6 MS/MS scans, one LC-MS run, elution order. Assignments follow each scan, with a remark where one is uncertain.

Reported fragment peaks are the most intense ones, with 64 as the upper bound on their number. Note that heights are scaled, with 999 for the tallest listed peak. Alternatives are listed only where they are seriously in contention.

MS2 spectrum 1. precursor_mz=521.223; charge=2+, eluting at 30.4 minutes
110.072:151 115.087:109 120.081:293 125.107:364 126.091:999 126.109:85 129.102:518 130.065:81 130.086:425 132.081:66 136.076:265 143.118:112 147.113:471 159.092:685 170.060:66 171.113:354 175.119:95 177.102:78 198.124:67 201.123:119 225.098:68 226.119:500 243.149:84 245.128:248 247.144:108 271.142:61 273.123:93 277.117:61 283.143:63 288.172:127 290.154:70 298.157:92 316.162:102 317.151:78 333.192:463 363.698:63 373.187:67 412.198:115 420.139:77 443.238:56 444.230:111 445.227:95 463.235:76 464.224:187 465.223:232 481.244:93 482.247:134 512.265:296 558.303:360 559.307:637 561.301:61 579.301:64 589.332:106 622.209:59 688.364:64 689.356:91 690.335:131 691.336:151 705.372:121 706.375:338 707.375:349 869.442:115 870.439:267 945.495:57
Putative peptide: [Delta:H(2)C(2)]-YDDMAAAMK
Confidence: 0.30
Competing matches: n/a
Fragment annotation: y1-H2O = 129.102; y1-NH3 = 130.086; Y immonium = 136.076; y1 = 147.113; a2 = 277.117; b3 = 420.139; b5 = 622.209

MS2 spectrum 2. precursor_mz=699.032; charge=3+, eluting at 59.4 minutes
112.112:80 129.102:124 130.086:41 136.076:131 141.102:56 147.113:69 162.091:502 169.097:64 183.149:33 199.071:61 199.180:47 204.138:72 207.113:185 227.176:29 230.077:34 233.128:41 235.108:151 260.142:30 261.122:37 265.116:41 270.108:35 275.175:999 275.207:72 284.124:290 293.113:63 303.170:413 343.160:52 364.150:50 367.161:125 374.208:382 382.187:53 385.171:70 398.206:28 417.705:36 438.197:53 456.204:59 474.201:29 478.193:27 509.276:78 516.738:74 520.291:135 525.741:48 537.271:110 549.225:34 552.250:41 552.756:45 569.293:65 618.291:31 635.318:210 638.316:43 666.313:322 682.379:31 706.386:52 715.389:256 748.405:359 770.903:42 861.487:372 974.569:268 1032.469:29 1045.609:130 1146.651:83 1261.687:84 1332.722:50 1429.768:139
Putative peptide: [Delta:H(2)C(2)]-LYAYEPADTALLLDNMKK
Confidence: 0.85
Competing matches: n/a
Bonds covered: 15 of 17
Order not fixed by the main ion series: L1-Y2, N15-M16
Fragment annotation: a1 = 112.112; y1-H2O = 129.102; y1-NH3 = 130.086; Y immonium = 136.076; internal PA-CO = 141.102; y1 = 147.113; internal PA = 169.097; internal LL-CO = 199.180; internal YA-CO = 207.113; internal LL = 227.176; internal DN = 230.077; internal YA = 235.108; internal MK = 260.142; internal YE-CO = 265.116; a2 = 275.175; y2 = 275.207; internal PAD = 284.124; internal YE = 293.113; b2 = 303.170; internal LDN = 343.160; internal AYE = 364.150; b3 = 374.208; internal PADT = 385.171; internal LDNM = 474.201; a4 = 509.276; y4 = 520.291; b4 = 537.271; internal PADTAL = 569.293; y5-NH3 = 618.291; y5 = 635.318; a5 = 638.316; b5 = 666.313; y13-H2O(2+) = 706.386; y13(2+) = 715.389; y6 = 748.405; y14-H2O(2+) = 770.903; y7 = 861.487; y8 = 974.569; b9-H2O = 1032.469; y9 = 1045.609; y10 = 1146.651; y11 = 1261.687; y12 = 1332.722; y13 = 1429.768

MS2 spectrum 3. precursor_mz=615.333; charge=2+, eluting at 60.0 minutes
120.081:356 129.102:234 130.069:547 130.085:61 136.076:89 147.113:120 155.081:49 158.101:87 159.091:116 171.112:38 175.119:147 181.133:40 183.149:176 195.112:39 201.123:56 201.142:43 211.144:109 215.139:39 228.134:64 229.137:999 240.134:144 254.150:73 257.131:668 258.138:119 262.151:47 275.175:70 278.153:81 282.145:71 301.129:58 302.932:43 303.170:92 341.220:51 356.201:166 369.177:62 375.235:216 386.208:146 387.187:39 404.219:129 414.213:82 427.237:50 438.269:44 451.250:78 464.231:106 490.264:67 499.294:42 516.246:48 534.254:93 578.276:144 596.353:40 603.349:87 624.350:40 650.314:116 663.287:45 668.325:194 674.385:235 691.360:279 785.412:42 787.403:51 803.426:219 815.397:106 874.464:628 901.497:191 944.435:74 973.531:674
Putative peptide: [Delta:H(2)C(2)]-VMVAEALDISR
Confidence: 0.85
Competing matches: n/a
Bonds covered: 9 of 10
Order not fixed by the main ion series: V1-M2
Fragment annotation: internal VA = 171.112; y1 = 175.119; internal IS = 201.123; a2 = 229.137; b2 = 257.131; y2 = 262.151; b3 = 356.201; y3 = 375.235; b4 = 427.237; y4 = 490.264; y5 = 603.349; y6 = 674.385; y7-H2O = 785.412; y7 = 803.426; y8 = 874.464; y9 = 973.531

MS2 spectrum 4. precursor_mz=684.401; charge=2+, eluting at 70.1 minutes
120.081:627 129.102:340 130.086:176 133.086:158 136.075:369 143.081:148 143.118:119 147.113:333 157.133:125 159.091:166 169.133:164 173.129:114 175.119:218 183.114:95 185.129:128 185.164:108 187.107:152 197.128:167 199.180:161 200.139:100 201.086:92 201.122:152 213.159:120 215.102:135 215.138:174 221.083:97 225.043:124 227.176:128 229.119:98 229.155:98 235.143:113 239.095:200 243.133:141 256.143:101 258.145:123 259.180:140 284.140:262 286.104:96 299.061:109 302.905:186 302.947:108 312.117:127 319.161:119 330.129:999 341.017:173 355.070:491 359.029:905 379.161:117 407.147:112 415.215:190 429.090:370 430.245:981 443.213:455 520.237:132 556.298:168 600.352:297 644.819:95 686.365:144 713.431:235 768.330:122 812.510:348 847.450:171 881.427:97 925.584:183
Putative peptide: [Delta:H(2)C(2)]-TSDLIVLGLPWK
Confidence: 0.90
Competing matches: n/a
Bonds covered: 8 of 11
Order not fixed by the main ion series: T1-S2, G8-L9, P10-W11
Fragment annotation: y1-H2O = 129.102; y1-NH3 = 130.086; y1 = 147.113; W immonium = 159.091; a2 = 187.107; b2 = 215.102; b3-H2O = 312.117; b3 = 330.129; y3 = 430.245; b4 = 443.213; b5 = 556.298; y5 = 600.352; y6 = 713.431; y7 = 812.510; y8 = 925.584

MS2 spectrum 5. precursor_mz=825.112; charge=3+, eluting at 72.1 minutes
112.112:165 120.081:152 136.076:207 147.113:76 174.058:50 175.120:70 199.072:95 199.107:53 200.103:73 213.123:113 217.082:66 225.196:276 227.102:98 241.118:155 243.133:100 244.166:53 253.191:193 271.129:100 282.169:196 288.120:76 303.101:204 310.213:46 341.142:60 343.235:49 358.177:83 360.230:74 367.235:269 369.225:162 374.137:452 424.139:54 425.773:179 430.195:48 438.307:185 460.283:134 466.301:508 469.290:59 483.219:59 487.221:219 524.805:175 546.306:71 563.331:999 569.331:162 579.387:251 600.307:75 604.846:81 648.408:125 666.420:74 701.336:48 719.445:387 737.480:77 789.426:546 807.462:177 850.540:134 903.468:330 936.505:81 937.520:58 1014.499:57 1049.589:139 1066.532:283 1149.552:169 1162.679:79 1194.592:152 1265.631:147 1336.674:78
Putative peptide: [Delta:H(2)C(2)]-ILGGVISAISEAAAQYNPEPPPPR
Confidence: 0.85
Competing matches: n/a
Bonds covered: 16 of 23
Order not fixed by the main ion series: I1-L2, A8-I9, S10-A12, P18-E19
Fragment annotation: a1 = 112.112; Y immonium = 136.076; y1 = 175.120; internal SE-H2O = 199.072; internal PE-CO = 199.107; internal AQ = 200.103; internal SE = 217.082; a2 = 225.196; internal PE = 227.102; b2 = 253.191; y5(2+) = 282.169; internal SEA = 288.120; b3 = 310.213; b4 = 367.235; y3 = 369.225; a5 = 438.307; b5 = 466.301; y5-NH3 = 546.306; y5 = 563.331; b6 = 579.387; b7-H2O = 648.408; b7 = 666.420; b8-H2O = 719.445; y7 = 789.426; b9 = 850.540; y8 = 903.468; y9 = 1066.532; y10 = 1194.592; y11 = 1265.631; y12 = 1336.674

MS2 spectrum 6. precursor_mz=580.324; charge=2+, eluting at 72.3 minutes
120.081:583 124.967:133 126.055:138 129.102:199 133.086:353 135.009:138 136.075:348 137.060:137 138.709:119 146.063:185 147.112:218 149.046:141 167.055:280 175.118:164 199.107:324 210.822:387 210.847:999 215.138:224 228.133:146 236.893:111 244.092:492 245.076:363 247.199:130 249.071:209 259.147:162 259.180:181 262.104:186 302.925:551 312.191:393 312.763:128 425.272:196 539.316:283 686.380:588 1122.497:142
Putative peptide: [Delta:H(2)C(2)]-TALINFLVQD
Confidence: 0.90
Competing matches: n/a
Bonds covered: 6 of 9
Order not fixed by the main ion series: T1-A2, L7-V8, Q9-D10
Fragment annotation: F immonium = 120.081; b2 = 199.107; y2-H2O = 244.092; y2-NH3 = 245.076; y2 = 262.104; b3 = 312.191; b4 = 425.272; b5 = 539.316; b6 = 686.380

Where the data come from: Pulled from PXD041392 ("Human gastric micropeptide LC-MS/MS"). The sample comes from Homo sapiens. Digestion protease: trypsin. Spectra were acquired by HCD fragmentation; the instrument was Orbitrap Fusion Lumos.